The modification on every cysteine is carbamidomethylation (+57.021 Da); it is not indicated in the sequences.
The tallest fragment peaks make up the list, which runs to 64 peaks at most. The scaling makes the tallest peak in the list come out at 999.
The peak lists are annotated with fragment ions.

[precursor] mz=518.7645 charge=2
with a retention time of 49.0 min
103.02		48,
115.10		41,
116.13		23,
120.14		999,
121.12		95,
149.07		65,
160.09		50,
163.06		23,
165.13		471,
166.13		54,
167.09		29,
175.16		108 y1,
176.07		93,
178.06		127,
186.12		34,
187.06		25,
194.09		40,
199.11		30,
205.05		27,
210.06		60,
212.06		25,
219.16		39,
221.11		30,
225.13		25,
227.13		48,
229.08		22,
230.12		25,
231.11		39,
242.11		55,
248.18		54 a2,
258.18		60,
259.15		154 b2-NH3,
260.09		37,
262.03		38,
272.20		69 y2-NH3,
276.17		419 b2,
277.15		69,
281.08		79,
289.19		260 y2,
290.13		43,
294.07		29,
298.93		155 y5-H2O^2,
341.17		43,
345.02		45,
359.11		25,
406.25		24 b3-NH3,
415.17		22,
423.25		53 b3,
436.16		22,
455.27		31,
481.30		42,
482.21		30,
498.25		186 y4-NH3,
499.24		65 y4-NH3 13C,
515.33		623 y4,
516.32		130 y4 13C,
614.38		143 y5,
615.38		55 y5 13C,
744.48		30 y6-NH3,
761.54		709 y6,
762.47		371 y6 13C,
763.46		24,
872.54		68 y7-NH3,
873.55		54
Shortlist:
- FQFVPENR	secure
Chemical formula: C48H69N13O13
Calculated mass: 1035.5138 Da
Matched intensity: 52%
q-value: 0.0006
Measured neutral mass: 1035.514 Da
Order taken from the database: F1-Q2, P5-E6

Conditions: Proteins were proteolysed with trypsin. Fragmentation technique: HCD. Fragment masses are of low resolution, good to about 0.5 m/z.